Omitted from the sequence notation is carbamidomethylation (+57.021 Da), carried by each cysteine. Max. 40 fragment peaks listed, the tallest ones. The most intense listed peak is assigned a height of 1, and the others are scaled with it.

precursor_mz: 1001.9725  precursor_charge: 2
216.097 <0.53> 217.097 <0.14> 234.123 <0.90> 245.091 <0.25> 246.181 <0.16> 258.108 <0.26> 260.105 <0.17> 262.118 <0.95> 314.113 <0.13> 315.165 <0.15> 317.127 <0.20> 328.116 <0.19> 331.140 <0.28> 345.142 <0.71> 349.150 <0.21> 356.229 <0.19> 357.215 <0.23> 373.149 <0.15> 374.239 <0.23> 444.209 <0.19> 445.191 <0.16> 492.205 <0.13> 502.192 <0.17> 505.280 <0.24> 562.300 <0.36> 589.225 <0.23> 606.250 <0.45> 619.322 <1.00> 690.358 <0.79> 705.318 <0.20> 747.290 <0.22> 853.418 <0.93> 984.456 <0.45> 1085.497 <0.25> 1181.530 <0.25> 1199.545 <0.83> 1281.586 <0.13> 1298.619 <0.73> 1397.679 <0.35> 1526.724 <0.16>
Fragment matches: {"216.10": "int SQ", "234.12": "a2", "245.09": "b2-NH3", "246.18": "y2", "258.11": "int QE", "260.11": "int MQ", "262.12": "b2", "315.17": "int VNT", "317.13": "int GMQ", "331.14": "b3-H2O", "345.14": "int SQE", "349.15": "b3", "356.23": "y3-H2O", "357.22": "y3-NH3", "374.24": "y3", "444.21": "int SQEV", "492.21": "int FSQE", "505.28": "y4", "562.30": "y5", "589.23": "b5-NH3", "606.25": "b5", "619.32": "y6", "690.36": "y7", "705.32": "b6", "853.42": "y8", "984.46": "y9", "1085.50": "y10", "1181.53": "y11-H2O", "1199.55": "y11", "1281.59": "y12-NH3", "1298.62": "y12", "1397.68": "y13", "1526.72": "y14"}
Proposed peptides:
#1 NFSQEVVNTMYAGGMQVK 99%
Molecular formula: C86H135N23O28S2
Theoretical neutral mass: 2001.9288 Da
Mass error: +0.8 ppm
Stretches of unproven order: N1-F2, V17-K18

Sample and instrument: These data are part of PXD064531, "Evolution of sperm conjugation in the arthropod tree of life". Experimental condition: organism: Cuerna striata; material: spermatostyles (pooled from several males); extract: SDS-PAGE gel slice, in-gel tryptic digest; fraction: gel slice 2. Protease used: trypsin. The peptides were measured on Orbitrap Fusion Lumos.